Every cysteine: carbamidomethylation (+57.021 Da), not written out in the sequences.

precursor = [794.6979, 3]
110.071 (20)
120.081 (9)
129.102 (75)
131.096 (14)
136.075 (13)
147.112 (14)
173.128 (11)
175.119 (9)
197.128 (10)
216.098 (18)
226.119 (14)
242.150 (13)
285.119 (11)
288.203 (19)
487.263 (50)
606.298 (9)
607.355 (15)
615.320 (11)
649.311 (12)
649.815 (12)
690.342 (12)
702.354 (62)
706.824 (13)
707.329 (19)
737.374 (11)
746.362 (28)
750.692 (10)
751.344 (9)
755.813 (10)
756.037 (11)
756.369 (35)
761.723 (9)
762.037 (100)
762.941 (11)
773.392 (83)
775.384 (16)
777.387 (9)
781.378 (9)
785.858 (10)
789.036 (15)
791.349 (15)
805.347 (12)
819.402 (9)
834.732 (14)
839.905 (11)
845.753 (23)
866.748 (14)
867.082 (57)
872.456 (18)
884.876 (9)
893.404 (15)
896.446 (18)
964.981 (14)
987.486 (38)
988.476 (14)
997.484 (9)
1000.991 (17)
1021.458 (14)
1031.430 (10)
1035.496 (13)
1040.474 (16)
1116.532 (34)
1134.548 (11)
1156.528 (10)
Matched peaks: 175.119 [y1 +R], 487.263 [y4 +PQS], 615.320 [y5 +Q], 702.354 [y6 +S], 773.392 [y7 +A], 872.456 [y8 +V], 987.486 [y9 +D], 1116.532 [y10 +E], 775.384 [y14^2], 839.905 [y15^2 +E], 896.446 [y16^2 +I], 964.981 [y17^2 +H], 216.098 [b2 +SQ], 755.813 [b13^2], 805.347 [b14^2 +V], 756.369 [y7-NH3], 285.119 [b3-H3PO4], 606.298 [b6-H3PO4], 893.404 [b9-H3PO4], 1040.474 [b10-H3PO4], 649.311 [b12-H3PO4^2], 706.824 [b13-H3PO4^2], 762.037 [parent-H3PO4^3], 226.119 [int. QP], 110.071 [imm(H)], 120.081 [imm(F)], 649.815 [b12-H3PO4^2 iso1], 707.329 [b13-H3PO4^2 iso1], 988.476 [y9 iso1]
Plausible peptides: {"SQS(+79.97)AHIEASFKEDVASQPQSR": 0.80, "S(+79.97)QSAHIEASFKEDVASQPQSR": 0.20}

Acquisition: Sampled organism(s): Arabidopsis thaliana. Experimental condition: material: aerial parts; treatment: wind 4 m/s for 5 min; genotype: MKK1-TurboID transgenic. What were the spectra measured on? Orbitrap Fusion Lumos.